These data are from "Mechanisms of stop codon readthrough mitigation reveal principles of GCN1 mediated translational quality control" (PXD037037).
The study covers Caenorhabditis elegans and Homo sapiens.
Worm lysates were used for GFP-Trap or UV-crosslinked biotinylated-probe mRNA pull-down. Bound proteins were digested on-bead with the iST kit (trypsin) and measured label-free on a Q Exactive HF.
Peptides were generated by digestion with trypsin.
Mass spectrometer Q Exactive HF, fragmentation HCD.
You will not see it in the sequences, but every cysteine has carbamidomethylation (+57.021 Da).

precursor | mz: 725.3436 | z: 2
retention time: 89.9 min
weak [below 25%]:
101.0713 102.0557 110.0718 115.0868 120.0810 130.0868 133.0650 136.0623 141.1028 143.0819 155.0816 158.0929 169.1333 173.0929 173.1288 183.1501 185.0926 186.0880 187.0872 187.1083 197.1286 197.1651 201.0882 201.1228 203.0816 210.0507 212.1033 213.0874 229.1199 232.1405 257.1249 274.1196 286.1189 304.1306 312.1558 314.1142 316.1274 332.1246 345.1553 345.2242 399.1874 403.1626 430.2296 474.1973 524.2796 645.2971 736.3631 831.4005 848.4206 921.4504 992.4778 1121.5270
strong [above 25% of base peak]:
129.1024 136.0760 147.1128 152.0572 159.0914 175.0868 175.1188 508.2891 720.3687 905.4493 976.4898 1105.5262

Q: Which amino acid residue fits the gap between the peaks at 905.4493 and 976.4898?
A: Measured gap 71.0405 versus residue mass 71.0371: a match to alanine (A).

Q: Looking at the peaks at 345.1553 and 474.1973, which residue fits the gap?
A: The peaks are 129.0420 apart, matching glutamate (E) with residue mass 129.0426.

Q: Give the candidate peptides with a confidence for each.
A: AAW[Oxidation]EAGQPDYLGR
Probability correct: 0.90

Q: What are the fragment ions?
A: immonium Q = 101.0713 | immonium E = 102.0557 | a2 = 115.0868 | immonium Y = 136.0760 | b2 = 143.0819 | y1-NH3 = 158.0929 | immonium W = 159.0914 | int EA-CO = 173.0929 | y1 = 175.1188 | int PD-CO = 185.0926 | int GQ = 186.0880 | int EA = 201.0882 | int PD = 213.0874 | y2 = 232.1405 | int AGQ = 257.1249 | int AW[Oxidation] = 274.1196 | int W[Oxidation]E-CO = 304.1306 | int W[Oxidation]E-H2O = 314.1142 | int W[Oxidation]E = 332.1246 | b3 = 345.1553 | y3 = 345.2242 | int AW[Oxidation]E = 403.1626 | b4 = 474.1973 | y4 = 508.2891 | y11-H2O++ = 645.2971 | y6 = 720.3687 | y7-NH3 = 831.4005 | y7 = 848.4206 | y8 = 905.4493 | y9 = 976.4898 | y10 = 1105.5262

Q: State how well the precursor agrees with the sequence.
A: We calculate m/z 725.3415, so the error is +2.9 ppm.